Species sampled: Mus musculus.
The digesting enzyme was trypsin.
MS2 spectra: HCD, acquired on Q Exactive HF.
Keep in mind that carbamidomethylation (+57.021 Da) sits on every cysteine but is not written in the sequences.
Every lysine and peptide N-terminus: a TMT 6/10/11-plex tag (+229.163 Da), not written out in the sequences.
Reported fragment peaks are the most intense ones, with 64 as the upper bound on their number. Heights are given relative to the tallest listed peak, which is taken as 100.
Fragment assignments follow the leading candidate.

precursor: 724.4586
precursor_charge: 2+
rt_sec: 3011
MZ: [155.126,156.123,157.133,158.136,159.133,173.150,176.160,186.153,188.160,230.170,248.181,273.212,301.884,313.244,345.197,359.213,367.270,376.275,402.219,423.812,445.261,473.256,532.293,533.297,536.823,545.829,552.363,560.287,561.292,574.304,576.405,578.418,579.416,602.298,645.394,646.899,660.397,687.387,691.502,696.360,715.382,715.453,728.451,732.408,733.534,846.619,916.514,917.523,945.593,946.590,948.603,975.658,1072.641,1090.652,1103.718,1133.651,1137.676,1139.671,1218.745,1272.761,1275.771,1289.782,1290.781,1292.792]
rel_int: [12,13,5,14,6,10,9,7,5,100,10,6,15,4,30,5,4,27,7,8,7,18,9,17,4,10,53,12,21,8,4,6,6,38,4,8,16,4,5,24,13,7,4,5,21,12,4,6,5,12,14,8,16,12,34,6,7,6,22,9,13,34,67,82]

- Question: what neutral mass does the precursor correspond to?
  (m/z − 1.00728) × 2 = 1446.903 Da.

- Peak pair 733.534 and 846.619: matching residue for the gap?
  With a residue mass of 113.084, leucine or isoleucine (L/I) matches the gap of 113.085.

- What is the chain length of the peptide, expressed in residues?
  A total of 7 residues.

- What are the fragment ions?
  y1 376.275, y2 733.534, y3 846.619, y4 975.658, y6 1103.718, y6++ 552.363, b1 345.197, b2 402.219, b3 473.256, b4 602.298, b5 715.382, b6 1072.641, b6++ 536.823, a3 445.261, a4 574.304, a5 687.387, prec-H2O++ 715.453, whole tag 230.170

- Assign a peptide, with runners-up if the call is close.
  DGAEIKK
Certainty: confident, 99%

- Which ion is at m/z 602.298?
  The peak at m/z 602.298 comes from b4, that is, the first 4 residues (DGAE), charge 1+.

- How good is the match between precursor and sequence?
  The error is +0.8 ppm, given a calculated m/z of 724.4580.

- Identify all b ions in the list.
  b1, b2, b3, b4, b5 and b6.

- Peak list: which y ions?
  y1, y2, y3, y4 and y6.